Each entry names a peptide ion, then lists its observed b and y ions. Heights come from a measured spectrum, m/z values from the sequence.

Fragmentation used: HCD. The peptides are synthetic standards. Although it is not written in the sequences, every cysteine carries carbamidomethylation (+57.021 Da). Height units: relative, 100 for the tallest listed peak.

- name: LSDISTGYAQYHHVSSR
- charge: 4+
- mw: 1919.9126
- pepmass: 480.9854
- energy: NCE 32
# m/z|RA|annotation
175.119|7|y1
201.123|78|b2
262.151|3|y2
293.159|9|y5(2+)
316.150|32|b3
349.183|33|y3
361.688|20|y6(2+)
362.181|11|y9(3+)
416.535|5|y10(3+)
429.234|4|b4
435.543|2|y11(3+)
443.220|23|y7(2+)
448.251|33|y4
469.225|3|y12(3+)
498.236|28|y13(3+)
507.249|16|y8(2+)
516.266|3|b5
542.768|100|y9(2+)
585.310|63|y5
624.299|32|y10(2+)
652.810|80|y11(2+)
674.336|3|b7
703.334|38|y12(2+)
722.369|43|y6
737.341|2|b13(2+)
746.850|64|y13(2+)
803.392|6|y14(2+)
837.399|1|b8
860.906|1|y15(2+)
885.433|27|y7
1013.491|11|y8
1084.528|9|y9
1304.613|2|y11
$$$$

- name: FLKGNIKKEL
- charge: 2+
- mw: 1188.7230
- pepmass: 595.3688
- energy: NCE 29
# m/z|RA|annotation
132.102|56|y1
261.160|9|b2
389.239|24|y3
465.293|100|y8(2+)
465.300|100|b8(2+)
517.334|11|y4
521.835|19|y9(2+)
529.821|55|b9(2+)
560.319|6|b5
673.403|20|b6
801.483|74|y7
801.498|74|b7
929.593|65|b8
$$$$

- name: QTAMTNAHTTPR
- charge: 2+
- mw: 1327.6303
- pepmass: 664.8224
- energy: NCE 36
# m/z|RA|annotation
175.119|24|y1
230.114|27|b2
272.172|70|y2
301.151|9|b3
341.685|8|y6(2+)
373.219|37|y3
449.230|9|y8(2+)
474.267|62|y4
550.269|5|y10(2+)
611.326|80|y5
682.363|64|y6
796.406|76|y7
897.454|100|y8
1028.494|43|y9
1099.531|63|y10
1200.579|6|y11
$$$$

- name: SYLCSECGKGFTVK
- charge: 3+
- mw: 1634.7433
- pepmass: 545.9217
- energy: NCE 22
# m/z|RA|annotation
147.113|2|y1
246.181|1|y2
251.103|36|b2
347.229|1|y3
364.187|6|b3
368.721|1|y7(2+)
448.737|2|y8(2+)
494.297|1|y4
513.258|2|y9(2+)
524.217|1|b4
551.319|1|y5
556.774|17|y10(2+)
636.789|55|y11(2+)
679.414|1|y6
693.331|100|y12(2+)
736.435|1|y7
740.292|1|b6
745.326|1|b13(2+)
774.863|2|y13(2+)
896.466|1|y8
1025.508|1|y9
1112.541|1|y10
$$$$

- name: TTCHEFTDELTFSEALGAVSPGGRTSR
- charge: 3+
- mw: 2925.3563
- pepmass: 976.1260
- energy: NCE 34
# m/z|RA|annotation
175.119|90|y1
203.103|13|b2
262.151|17|y2
363.199|22|y3
365.701|26|y7(2+)
500.192|57|b4
522.781|13|y11(2+)
579.323|42|y12(2+)
614.841|50|y13(2+)
629.235|76|b5
679.363|22|y14(2+)
722.879|17|y15(2+)
730.395|32|y7
776.303|27|b6
796.413|38|y16(2+)
817.427|38|y8
846.937|34|y17(2+)
903.479|38|y18(2+)
968.000|80|y19(2+)
992.378|14|b8
1025.514|27|y20(2+)
1044.554|30|y11
1076.037|38|y21(2+)
1121.420|14|b9
1149.572|100|y22(2+)
1214.093|66|y23(2+)
1228.676|10|y13
1234.505|11|b10
1282.590|20|b24(2+)
1282.622|20|y24(2+)
1357.718|11|y14
1569.653|11|b13
$$$$

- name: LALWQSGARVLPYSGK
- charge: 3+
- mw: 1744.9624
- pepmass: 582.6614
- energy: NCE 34
# m/z|RA|annotation
147.113|38|y1
185.128|68|b2
204.134|33|y2
291.166|34|y3
298.213|10|b3
454.230|8|y4
524.301|6|y10(2+)
551.282|54|y5
567.817|26|y11(2+)
631.846|67|y12(2+)
664.366|9|y6
724.886|100|y13(2+)
781.428|62|y14(2+)
816.946|31|y15(2+)
1047.595|9|y10
1082.611|9|b10
1134.627|17|y11
1262.685|9|y12
$$$$

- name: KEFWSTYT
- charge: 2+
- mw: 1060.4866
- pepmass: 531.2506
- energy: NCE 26
# m/z|RA|annotation
120.066|100|y1
258.145|6|b2
283.129|60|y2
296.150|1|b4(2+)
384.177|3|y3
405.213|13|b3
471.209|6|y4
591.293|24|b4
657.288|5|y5
678.325|12|b5
779.372|83|b6
942.436|66|b7
$$$$